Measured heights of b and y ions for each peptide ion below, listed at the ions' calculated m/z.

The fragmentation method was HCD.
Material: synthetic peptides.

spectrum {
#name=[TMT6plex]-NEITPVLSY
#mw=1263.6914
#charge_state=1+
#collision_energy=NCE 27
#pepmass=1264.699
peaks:
344.213 <4> [b(1)]
473.256 <17> [b(2)]
578.318 <7> [y(5)]
586.340 <39> [b(3)]
679.366 <5> [y(6)]
687.387 <100> [b(4)]
784.440 <2> [b(5)]
883.509 <41> [b(6)]
996.593 <49> [b(7)]
1083.625 <25> [b(8)]
}

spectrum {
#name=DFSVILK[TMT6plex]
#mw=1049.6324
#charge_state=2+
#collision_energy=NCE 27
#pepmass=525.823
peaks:
263.103 <18> [b(2)]
350.135 <25> [b(3)]
376.276 <58> [y(1)]
449.203 <20> [b(4)]
489.360 <100> [y(2)]
562.287 <12> [b(5)]
602.444 <100> [y(3)]
701.512 <12> [y(4)]
788.544 <19> [y(5)]
}

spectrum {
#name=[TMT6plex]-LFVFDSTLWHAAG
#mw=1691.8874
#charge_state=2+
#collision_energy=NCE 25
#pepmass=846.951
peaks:
343.254 <7> [b(1)]
355.172 <38> [y(4)]
490.323 <4> [b(2)]
541.252 <14> [y(5)]
589.391 <8> [b(3)]
738.398 <77> [b(10)^2]
773.916 <100> [b(11)^2]
809.435 <66> [b(12)^2]
842.416 <7> [y(8)]
851.486 <22> [b(5)]
938.518 <3> [b(6)]
1039.566 <9> [b(7)]
1152.650 <29> [b(8)]
1338.729 <29> [b(9)]
}

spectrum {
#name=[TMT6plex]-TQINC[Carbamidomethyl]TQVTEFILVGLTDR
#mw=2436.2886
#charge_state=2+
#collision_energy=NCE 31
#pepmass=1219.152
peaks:
175.119 <100> [y(1)]
459.276 <100> [b(2)]
561.299 <100> [y(5)]
572.361 <100> [b(3)]
686.403 <50> [b(4)]
773.452 <50> [y(7)]
1174.609 <50> [b(8)]
1263.694 <50> [y(11)]
}

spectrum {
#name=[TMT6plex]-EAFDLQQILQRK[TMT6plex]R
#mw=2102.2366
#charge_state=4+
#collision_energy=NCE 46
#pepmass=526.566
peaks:
175.119 <11> [y(1)]
266.692 <1> [y(2)^2]
359.213 <30> [b(1)]
408.772 <2> [y(4)^2]
430.250 <54> [b(2)]
465.314 <6> [y(5)^2]
471.307 <1> [y(9)^3]
521.856 <7> [y(6)^2]
532.377 <1> [y(2)]
577.318 <17> [b(3)]
585.885 <7> [y(7)^2]
649.915 <6> [y(8)^2]
692.345 <100> [b(4)]
706.457 <2> [y(9)^2]
763.970 <1> [y(10)^2]
805.429 <8> [b(5)]
933.488 <3> [b(6)]
}

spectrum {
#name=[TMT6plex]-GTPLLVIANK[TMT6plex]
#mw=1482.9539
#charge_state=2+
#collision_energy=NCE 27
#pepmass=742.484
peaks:
287.192 <11> [b(1)]
376.276 <30> [y(1)]
388.239 <100> [b(2)]
490.319 <29> [y(2)]
548.868 <12> [y(8)^2]
561.356 <40> [y(3)]
598.376 <25> [b(4)]
674.440 <53> [y(4)]
711.460 <44> [b(5)]
773.508 <40> [y(5)]
810.529 <39> [b(6)]
886.592 <21> [y(6)]
923.613 <25> [b(7)]
994.650 <15> [b(8)]
1096.729 <68> [y(8)]
1108.693 <17> [b(9)]
1197.777 <10> [y(9)]
}

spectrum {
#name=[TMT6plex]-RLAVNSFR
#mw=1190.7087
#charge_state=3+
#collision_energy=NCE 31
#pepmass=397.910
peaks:
175.119 <57> [y(1)]
193.639 <28> [b(1)^2]
250.181 <5> [b(2)^2]
262.135 <1> [y(4)^2]
285.700 <13> [b(3)^2]
311.669 <2> [y(5)^2]
322.187 <11> [y(2)]
335.234 <7> [b(4)^2]
386.271 <4> [b(1)]
392.256 <44> [b(5)^2]
409.219 <38> [y(3)]
435.772 <65> [b(6)^2]
509.306 <25> [b(7)^2]
523.262 <100> [y(4)]
570.393 <3> [b(3)]
622.331 <29> [y(5)]
669.461 <3> [b(4)]
693.368 <16> [y(6)]
783.504 <4> [b(5)]
806.452 <14> [y(7)]
870.536 <8> [b(6)]
}

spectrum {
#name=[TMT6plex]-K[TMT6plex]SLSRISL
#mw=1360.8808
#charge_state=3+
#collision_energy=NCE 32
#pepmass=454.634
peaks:
132.102 <52> [y(1)]
219.134 <100> [y(2)]
294.218 <52> [b(1)^2]
332.218 <4> [y(3)]
337.734 <30> [b(2)^2]
394.276 <70> [b(3)^2]
437.792 <67> [b(4)^2]
488.319 <7> [y(4)]
515.842 <15> [b(5)^2]
575.351 <26> [y(5)]
688.435 <19> [y(6)]
775.467 <37> [y(7)]
}

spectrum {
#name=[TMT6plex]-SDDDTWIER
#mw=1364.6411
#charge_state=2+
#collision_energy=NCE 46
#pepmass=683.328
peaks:
175.119 <90> [y(1)]
304.162 <12> [y(2)]
317.202 <10> [b(1)]
417.246 <8> [y(3)]
432.229 <24> [b(2)]
547.256 <36> [b(3)]
603.325 <6> [y(4)]
662.283 <100> [b(4)]
704.373 <26> [y(5)]
763.331 <29> [b(5)]
819.400 <9> [y(6)]
934.427 <6> [y(7)]
949.410 <3> [b(6)]
1049.453 <1> [y(8)]
1191.537 <2> [b(8)]
}

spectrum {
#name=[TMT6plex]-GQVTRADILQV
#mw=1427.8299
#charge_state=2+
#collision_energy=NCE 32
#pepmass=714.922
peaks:
246.145 <12> [y(2)]
287.192 <9> [b(1)]
359.229 <3> [y(3)]
386.237 <6> [b(5)^2]
415.250 <9> [b(2)]
421.756 <3> [b(6)^2]
458.267 <2> [y(8)^2]
479.269 <100> [b(7)^2]
514.319 <10> [b(3)]
535.811 <26> [b(8)^2]
592.353 <40> [b(9)^2]
615.366 <5> [b(4)]
656.383 <87> [b(10)^2]
915.526 <4> [y(8)]
957.531 <8> [b(7)]
1014.594 <3> [y(9)]
1070.616 <6> [b(8)]
1142.653 <3> [y(10)]
1183.700 <13> [b(9)]
}

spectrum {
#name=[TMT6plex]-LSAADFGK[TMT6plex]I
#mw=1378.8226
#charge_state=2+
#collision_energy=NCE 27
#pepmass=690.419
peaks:
343.254 <53> [b(1)]
430.286 <17> [b(2)]
501.323 <19> [b(3)]
546.381 <16> [y(3)]
572.361 <15> [b(4)]
624.871 <55> [b(8)^2]
687.387 <100> [b(5)]
693.450 <97> [y(4)]
808.477 <17> [y(5)]
834.456 <11> [b(6)]
879.514 <15> [y(6)]
950.551 <12> [y(7)]
1037.583 <37> [y(8)]
}